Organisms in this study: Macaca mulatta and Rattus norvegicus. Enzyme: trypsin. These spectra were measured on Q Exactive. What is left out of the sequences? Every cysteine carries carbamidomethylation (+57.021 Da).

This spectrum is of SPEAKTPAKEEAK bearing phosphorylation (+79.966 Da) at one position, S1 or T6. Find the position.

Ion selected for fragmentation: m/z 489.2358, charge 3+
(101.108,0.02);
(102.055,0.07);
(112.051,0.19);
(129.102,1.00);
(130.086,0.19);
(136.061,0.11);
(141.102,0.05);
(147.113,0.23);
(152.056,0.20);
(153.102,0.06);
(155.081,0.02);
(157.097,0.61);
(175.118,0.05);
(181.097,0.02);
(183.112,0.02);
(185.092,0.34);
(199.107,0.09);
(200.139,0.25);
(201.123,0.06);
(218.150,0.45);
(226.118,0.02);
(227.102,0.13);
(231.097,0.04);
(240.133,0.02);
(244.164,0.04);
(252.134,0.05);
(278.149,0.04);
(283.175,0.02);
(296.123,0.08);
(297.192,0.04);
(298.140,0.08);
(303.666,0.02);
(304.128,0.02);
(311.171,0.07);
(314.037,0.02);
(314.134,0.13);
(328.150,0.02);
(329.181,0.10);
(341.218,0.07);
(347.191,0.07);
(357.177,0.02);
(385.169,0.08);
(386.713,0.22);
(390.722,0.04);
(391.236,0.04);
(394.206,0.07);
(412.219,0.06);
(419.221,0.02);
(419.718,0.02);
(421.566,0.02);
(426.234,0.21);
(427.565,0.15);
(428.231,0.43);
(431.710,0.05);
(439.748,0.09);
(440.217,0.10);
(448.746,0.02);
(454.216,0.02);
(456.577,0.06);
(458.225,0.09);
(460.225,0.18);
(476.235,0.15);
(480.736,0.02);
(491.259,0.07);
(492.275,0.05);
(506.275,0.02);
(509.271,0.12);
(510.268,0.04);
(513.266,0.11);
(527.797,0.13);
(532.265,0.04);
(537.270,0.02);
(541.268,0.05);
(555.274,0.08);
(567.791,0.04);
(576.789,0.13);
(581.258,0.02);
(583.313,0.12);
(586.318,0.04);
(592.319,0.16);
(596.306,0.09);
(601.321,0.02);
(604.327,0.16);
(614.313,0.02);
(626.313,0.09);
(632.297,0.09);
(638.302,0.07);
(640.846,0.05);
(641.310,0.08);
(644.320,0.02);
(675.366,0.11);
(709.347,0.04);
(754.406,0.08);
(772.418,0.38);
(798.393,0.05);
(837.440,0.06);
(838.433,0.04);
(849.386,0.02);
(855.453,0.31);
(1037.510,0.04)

T6 is the site: SPEAKT(ph)PAKEEAK. With the modification on T6 there is a fit to b2 at 185.092, b3 at 314.134 and y10++ at 576.789; with it on S1 there is not.

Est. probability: 99%
Ions assigned:
| m/z | ion |
|---|---|
| 101.108 | imm(K) |
| 102.055 | imm(E) |
| 129.102 | y1-H2O |
| 130.086 | y1-NH3 |
| 147.113 | y1 |
| 157.097 | a2 |
| 185.092 | b2 |
| 199.107 | int. PE-CO |
| 200.139 | y2-H2O |
| 201.123 | y2-NH3 |
| 218.150 | y2 |
| 227.102 | int. PE |
| 296.123 | b3-H2O |
| 297.192 | int. PAK |
| 298.140 | int. PEA |
| 314.134 | b3 |
| 329.181 | y3-H2O |
| 347.191 | y3 |
| 357.177 | a4 |
| 385.169 | b4 |
| 386.713 | y7++ |
| 426.234 | int. PEAK |
| 428.231 | y8-H3PO4++ |
| 456.577 | precursor-H3PO4+++ |
| 458.225 | y4-H2O |
| 460.225 | y12+++ |
| 476.235 | y4 |
| 492.275 | y9-H3PO4++ |
| 513.266 | b5 |
| 527.797 | y10-H3PO4++ |
| 532.265 | y9-H2O++ |
| 541.268 | y9++ |
| 555.274 | int. PAKEE |
| 576.789 | y10++ |
| 586.318 | y5-H2O |
| 592.319 | y11-H3PO4++ |
| 596.306 | b6-H3PO4 |
| 604.327 | y5 |
| 626.313 | int. PAKEEA |
| 632.297 | y11-H2O++ |
| 640.846 | y12-H3PO4++ |
| 641.310 | y11++ |
| 675.366 | y6 |
| 754.406 | y7-H2O |
| 772.418 | y7 |
| 855.453 | y8-H3PO4 |